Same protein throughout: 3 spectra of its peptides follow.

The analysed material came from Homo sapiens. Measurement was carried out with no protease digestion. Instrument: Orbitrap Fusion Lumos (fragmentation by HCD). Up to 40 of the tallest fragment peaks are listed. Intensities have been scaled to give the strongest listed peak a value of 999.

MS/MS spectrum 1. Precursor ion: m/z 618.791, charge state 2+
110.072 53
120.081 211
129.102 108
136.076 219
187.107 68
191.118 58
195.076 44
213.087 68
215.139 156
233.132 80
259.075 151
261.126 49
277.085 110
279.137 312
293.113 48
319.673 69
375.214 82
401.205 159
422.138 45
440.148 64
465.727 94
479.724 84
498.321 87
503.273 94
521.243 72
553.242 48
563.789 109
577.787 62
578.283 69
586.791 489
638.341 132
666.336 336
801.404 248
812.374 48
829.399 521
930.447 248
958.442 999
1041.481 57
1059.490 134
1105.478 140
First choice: FARQYYEM[Oxidation]L
Match probability: 99%
Assigned peaks: 279.14 (y2), 375.21 (b3), 503.27 (b4), 666.34 (b5), 829.40 (b6), 958.44 (b7), 479.72 (b7++), 1105.48 (b8), 553.24 (b8++), 215.14 (y2-CH4SO), 261.13 (y2-H2O), 812.37 (b6-NH3), 1041.48 (b8-CH4SO), 191.12 (a2), 638.34 (a5), 801.40 (a6), 930.45 (a7), 586.79 (p-CH4SO++), 259.08 (int. EM[Oxidation]-H2O), 277.09 (int. EM[Oxidation]), 293.11 (int. YE), 422.14 (int. YEM[Oxidation]-H2O), 440.15 (int. YEM[Oxidation]), 120.08 (Imm-F), 136.08 (Imm-Y)

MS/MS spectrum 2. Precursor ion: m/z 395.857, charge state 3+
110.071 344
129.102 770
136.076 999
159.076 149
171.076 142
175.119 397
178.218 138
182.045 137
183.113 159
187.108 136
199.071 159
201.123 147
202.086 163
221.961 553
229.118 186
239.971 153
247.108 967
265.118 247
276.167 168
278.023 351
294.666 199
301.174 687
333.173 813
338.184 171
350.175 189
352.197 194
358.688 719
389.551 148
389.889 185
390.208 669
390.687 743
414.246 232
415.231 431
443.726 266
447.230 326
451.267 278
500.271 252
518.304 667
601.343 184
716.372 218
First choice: EYLDM[Oxidation]KNTR
Match probability: 99%
Assigned peaks: 175.12 (y1), 276.17 (y2), 390.21 (y3), 518.30 (y4), 333.17 (y5++), 390.69 (y6++), 447.23 (y7++), 601.34 (y5-CH4SO), 301.17 (y5-CH4SO++), 716.37 (y6-CH4SO), 358.69 (y6-CH4SO++), 415.23 (y7-CH4SO++), 265.12 (a2), 136.08 (Imm-Y)

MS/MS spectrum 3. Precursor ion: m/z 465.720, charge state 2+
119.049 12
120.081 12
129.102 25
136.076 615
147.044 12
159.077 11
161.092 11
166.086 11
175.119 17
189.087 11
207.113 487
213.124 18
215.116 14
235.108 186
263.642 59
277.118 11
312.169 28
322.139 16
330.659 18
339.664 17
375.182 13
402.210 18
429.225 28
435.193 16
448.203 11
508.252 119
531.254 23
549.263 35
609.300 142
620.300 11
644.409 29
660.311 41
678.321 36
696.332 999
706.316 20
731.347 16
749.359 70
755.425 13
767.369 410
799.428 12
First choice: YASTGREF
Match probability: 99%
Assigned peaks: 166.09 (y1), 508.25 (y4), 609.30 (y5), 696.33 (y6), 767.37 (y7), 235.11 (b2), 322.14 (b3), 277.12 (y2-H2O), 678.32 (y6-H2O), 339.66 (y6-H2O++), 749.36 (y7-H2O), 375.18 (y7-H2O++), 207.11 (a2), 159.08 (int. AS), 161.09 (int. ST-CO), 189.09 (int. ST), 402.21 (int. STGR), 120.08 (Imm-F), 136.08 (Imm-Y)

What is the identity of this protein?
Exocyst complex component 4 (EXOC4, Q96A65).

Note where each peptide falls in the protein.
EYLDMKNTR (399-407), YASTGREF (418-425), FARQYYEML (894-902).

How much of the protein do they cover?
Residues covered: 26; residues in the protein: 974; coverage: 3%.